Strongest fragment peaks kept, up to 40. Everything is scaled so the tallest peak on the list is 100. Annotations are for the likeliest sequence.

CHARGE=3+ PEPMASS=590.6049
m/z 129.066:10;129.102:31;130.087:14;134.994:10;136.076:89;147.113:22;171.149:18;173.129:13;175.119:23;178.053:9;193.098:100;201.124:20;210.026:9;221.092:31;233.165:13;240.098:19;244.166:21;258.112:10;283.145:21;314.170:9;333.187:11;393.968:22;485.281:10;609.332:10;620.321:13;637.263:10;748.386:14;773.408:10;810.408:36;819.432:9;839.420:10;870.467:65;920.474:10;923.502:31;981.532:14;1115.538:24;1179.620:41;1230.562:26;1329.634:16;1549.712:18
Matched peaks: {"y1 +K": 147.113, "y7": 839.420, "y9 +FE": 1115.538, "y10 +D": 1230.562, "y11 +V": 1329.634, "y13 +GY": 1549.712, "b2 +GY": 221.092, "y1-H2O": 129.102, "y1-NH3": 130.087, "b6-H2O": 637.263, "a2": 193.098, "imm Y": 136.076}
Proposed sequence: GYGYVDFENKSYAEK
Confidence: probable, 90%
Modifications: none
Precursor error: -0.9 ppm
Matched intensity: 44%
Backbone bonds with an ion: 6 of 14
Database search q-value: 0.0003
Protein match: Nuclear localization sequence-binding protein (NSR1, P27476)
Location: 210-224
Precursor neutral mass: 1768.793 Da

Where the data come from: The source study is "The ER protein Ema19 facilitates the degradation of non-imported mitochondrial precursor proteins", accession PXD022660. The study's record names Chlamydomonas reinhardtii and Saccharomyces cerevisiae. Conditions of this sample: material: cell lysate; medium: full medium with 2% glucose; extract: GFP-Trap co-immunoprecipitation, on-bead tryptic digest. Digestion protease: trypsin. The measurements were made on Q Exactive HF. These are deconvoluted peaks, so an ion of higher charge, the precursor included, can appear at its 1+ m/z.